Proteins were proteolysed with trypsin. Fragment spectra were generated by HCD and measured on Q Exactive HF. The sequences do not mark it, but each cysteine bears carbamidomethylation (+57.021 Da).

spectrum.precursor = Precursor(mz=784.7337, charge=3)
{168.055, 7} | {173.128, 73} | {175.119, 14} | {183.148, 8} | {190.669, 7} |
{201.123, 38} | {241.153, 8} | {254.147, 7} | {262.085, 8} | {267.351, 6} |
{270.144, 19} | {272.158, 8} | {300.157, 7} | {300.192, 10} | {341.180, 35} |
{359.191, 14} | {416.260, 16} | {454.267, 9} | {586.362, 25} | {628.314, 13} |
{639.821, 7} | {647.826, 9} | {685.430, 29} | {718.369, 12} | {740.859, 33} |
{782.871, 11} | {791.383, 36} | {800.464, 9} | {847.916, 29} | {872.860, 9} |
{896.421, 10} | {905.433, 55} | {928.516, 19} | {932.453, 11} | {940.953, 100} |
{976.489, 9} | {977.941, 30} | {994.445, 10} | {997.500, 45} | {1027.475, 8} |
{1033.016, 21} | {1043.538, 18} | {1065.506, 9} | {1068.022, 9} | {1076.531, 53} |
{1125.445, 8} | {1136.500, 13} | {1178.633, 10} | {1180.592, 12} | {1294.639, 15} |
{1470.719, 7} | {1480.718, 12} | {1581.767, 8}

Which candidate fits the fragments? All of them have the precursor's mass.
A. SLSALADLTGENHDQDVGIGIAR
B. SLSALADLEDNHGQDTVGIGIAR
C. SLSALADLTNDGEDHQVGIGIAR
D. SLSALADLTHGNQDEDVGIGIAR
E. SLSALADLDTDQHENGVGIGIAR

Candidate A. Matched b and y ion counts: 22 for A, 14 for B, 16 for C, 18 for D and 14 for E.

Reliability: 99%
Ion assignments: a2 173.128; y1 175.119; b2 201.123; LSA-H2O internal 254.147; b3-H2O 270.144; LSA internal 272.158; b4-H2O 341.180; b4 359.191; y4 416.260; b5-H2O 454.267; y6 586.362; y12++ 647.826; y7 685.430; y14++ 740.859; y15-NH3++ 782.871; y15++ 791.383; y8 800.464; y16++ 847.916; y17-H2O++ 896.421; y17++ 905.433; y9 928.516; y18-NH3++ 932.453; y18++ 940.953; y19++ 997.500; y20++ 1033.016; y10 1043.538; y21-NH3++ 1068.022; y21++ 1076.531; y11 1180.592; y12 1294.639; y14 1480.718; y15 1581.767